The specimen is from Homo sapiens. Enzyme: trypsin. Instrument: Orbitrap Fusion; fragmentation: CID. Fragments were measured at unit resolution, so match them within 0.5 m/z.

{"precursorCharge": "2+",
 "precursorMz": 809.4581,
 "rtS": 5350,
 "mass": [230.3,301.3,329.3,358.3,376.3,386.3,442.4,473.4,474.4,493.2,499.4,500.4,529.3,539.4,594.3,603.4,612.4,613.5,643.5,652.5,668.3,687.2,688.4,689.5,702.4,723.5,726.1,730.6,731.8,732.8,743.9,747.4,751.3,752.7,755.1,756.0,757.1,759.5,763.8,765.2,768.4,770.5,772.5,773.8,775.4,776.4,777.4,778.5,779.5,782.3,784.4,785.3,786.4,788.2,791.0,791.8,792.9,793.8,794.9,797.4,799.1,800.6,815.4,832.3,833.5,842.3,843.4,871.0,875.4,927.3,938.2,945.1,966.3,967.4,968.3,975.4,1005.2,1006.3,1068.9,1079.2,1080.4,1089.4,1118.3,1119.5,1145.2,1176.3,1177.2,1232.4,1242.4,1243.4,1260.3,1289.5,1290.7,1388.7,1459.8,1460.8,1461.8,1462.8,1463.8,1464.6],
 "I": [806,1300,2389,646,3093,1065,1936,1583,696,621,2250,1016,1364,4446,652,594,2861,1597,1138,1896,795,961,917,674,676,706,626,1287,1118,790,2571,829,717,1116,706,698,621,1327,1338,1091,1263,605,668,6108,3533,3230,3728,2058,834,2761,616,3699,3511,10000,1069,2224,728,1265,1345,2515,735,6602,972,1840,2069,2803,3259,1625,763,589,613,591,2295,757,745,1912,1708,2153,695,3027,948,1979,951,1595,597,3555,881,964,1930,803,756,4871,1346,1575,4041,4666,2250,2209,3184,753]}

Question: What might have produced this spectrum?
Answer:
- (tmt)-VLSNC(cam)YIYK(tmt) (firm, 99%)

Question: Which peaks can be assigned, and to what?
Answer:
800.6,precursor-H2O²⁺
1289.5,y8
539.4,y2
785.3,b5-H2O
1176.3,y7
376.3,y1
1079.2,b7
966.3,b6
1089.4,y6
1242.4,b8
975.4,y5
652.5,y3
529.3,b3
815.4,y4
1080.4,b7 isotope
1177.2,y7 isotope
1243.4,b8 isotope
967.4,b6 isotope
938.2,a6

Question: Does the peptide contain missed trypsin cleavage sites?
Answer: Missed cleavages: none.

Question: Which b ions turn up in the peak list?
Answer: b3, b6, b7 and b8.

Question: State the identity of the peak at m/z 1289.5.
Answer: That peak, m/z 1289.5, is y8: the last 8 residues (LSNCYIYK), charge 1+.